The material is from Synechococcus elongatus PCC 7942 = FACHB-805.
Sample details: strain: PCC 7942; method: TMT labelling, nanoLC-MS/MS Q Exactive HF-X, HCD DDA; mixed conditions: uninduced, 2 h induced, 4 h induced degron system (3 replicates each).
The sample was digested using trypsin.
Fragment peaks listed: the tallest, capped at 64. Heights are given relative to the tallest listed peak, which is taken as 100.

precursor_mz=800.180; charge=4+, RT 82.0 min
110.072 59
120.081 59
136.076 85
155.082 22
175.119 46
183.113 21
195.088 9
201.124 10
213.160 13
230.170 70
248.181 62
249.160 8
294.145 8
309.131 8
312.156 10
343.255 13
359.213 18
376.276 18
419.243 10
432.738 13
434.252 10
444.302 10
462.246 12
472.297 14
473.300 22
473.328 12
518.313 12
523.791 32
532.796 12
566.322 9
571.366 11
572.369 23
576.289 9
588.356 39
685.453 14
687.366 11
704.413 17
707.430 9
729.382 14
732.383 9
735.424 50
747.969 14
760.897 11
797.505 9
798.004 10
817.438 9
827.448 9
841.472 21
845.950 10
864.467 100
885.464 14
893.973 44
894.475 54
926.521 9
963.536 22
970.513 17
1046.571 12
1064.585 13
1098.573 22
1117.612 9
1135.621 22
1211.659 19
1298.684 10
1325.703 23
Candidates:
#1 (+229.16)-LTSGFEVTAYIPGIGHNLQEHSVVMIR | 99%
Chemical formula: C141[13C]4H230N37[15N]O41S | Matched intensity: 70% | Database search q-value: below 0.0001 | Protein: Small ribosomal subunit protein uS12 (rpsL, P63200) | Taxon: Synechococcus elongatus | Order taken from the database: S3-G4, P12-H16, S22-V23, M25-I26
What each peak is: 864.467 is b6 | 136.076 is immonium Y | 230.170 is cleaved tag | 120.081 is immonium F | 110.072 is immonium H | 894.475 is y16^2+ 13C | 735.424 is b5 | 175.119 is y1 | 893.973 is y16^2+ | 588.356 is b4 | 1325.703 is y11 | 1135.621 is b9 | 155.082 is int(PG) | 963.536 is b7 | 1098.573 is y9 | 841.472 is y7 | 183.113 is int(VT-H2O) | 1211.659 is y10 | 970.513 is y8 | 704.413 is y6 | 885.464 is y16-NH3^2+ | 343.255 is b1 | 1064.585 is b8 | 462.246 is int(PGIGH) | 1046.571 is b8-H2O | 518.313 is y4 | 419.243 is y3 | 201.124 is int(VT) | 1298.684 is b10 | 444.302 is b2 | 1117.612 is b9-H2O | 576.289 is int(PGIGHN) | 195.088 is int(GH) | 707.430 is a5 | 309.131 is int(GHN)